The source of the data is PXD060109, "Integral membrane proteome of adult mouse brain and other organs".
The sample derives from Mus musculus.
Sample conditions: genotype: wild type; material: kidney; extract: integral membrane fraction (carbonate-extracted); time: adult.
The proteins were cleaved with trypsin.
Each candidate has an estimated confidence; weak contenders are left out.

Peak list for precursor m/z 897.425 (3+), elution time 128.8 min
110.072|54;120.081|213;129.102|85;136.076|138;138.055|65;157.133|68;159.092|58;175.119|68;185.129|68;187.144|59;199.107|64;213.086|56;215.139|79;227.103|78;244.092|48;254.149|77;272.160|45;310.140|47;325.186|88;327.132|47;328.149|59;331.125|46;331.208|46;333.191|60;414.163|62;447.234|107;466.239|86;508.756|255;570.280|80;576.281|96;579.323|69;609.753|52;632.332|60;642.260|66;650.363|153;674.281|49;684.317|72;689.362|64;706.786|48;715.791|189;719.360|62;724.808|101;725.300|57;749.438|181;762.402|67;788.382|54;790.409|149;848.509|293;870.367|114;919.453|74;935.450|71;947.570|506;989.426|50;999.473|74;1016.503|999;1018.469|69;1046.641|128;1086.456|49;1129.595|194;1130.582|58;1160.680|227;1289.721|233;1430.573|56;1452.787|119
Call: FPHLHSC(triox)FSGGETLLPETLENWK
Confidence: highly likely, 85%
Also possible: none of these (less likely, 15%)
Calculated mass: 2689.2483 Da
Share of listed intensity explained: 53%
Bond coverage: 14 of 22
From protein: Acyl-coenzyme A synthetase ACSM2, mitochondrial (Acsm2, Q8K0L3)
Location: 329-351
Species: Mus musculus
Neutral mass: 2689.253 Da
Order taken from the database: F1-H5, F8-G11, W22-K23
Peak assignments: 110.072 is immonium H, 120.081 is immonium F, 129.102 is y1-H2O+, 159.092 is immonium W, 187.144 is internal TL-CO, 199.107 is internal PE-CO, 215.139 is internal TL, 227.103 is internal PE, 244.092 is internal EN, 310.140 is internal PET-H2O, 328.149 is internal PET, 331.125 is internal SGGE, 333.191 is y2+, 447.234 is y3+, 508.756 is y8++, 570.280 is internal PETLE, 576.281 is y4+, 609.753 is b11++, 632.332 is b5+, 674.281 is b12++, 684.317 is internal PETLEN, 689.362 is y5+, 715.791 is b13-H2O++, 719.360 is b6+, 724.808 is b13++, 790.409 is y6+, 870.367 is b7+, 919.453 is y7+, 999.473 is y8-NH3+, 1016.503 is y8+, 1086.456 is b9-H2O+, 1129.595 is y9+, 1430.573 is b13-H2O+